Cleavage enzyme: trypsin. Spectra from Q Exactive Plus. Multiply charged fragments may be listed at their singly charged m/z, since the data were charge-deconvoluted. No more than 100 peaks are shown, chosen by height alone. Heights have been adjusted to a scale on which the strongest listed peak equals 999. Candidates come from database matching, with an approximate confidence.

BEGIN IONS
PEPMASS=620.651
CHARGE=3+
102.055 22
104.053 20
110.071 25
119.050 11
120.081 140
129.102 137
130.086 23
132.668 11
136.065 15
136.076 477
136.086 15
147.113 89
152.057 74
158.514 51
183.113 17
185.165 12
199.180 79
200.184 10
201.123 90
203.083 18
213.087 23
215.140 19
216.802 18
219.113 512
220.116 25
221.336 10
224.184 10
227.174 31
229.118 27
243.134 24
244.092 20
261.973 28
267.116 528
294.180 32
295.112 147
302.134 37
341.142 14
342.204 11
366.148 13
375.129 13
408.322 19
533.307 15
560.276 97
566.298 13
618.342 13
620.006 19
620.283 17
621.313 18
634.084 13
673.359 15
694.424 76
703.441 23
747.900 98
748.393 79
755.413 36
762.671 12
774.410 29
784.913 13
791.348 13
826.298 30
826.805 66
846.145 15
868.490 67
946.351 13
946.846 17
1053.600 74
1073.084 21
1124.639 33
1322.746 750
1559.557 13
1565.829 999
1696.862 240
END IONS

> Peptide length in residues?
18 residues long.

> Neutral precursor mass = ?
The neutral mass is 1858.931 Da, from (m/z − 1.00728) × 3.

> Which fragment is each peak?
- y1 +K, 147.11
- y2 +F, 294.18
- y7, 755.41
- y8 +L, 868.49
- y10 +GK, 1053.60
- y11 +A, 1124.64
- y13 +PT, 1322.75
- y15^2 +GD, 747.90
- y16 +A, 1565.83
- y17 +M, 1696.86
- y17^3, 566.30
- b2 +YM, 295.11
- b3 +A, 366.15
- y1-H2O, 129.10
- y1-NH3, 130.09
- y16-H2O^2, 774.41
- a2, 267.12
- internal LS-H2O, 183.11
- internal LS, 201.12
- internal MA, 203.08
- internal DP, 213.09
- internal AGD, 244.09
- internal AGDP, 341.14
- M immonium, 104.05
- F immonium, 120.08
- Y immonium, 136.08

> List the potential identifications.
YMAGDPTAGKLSGGFLFK [0.99]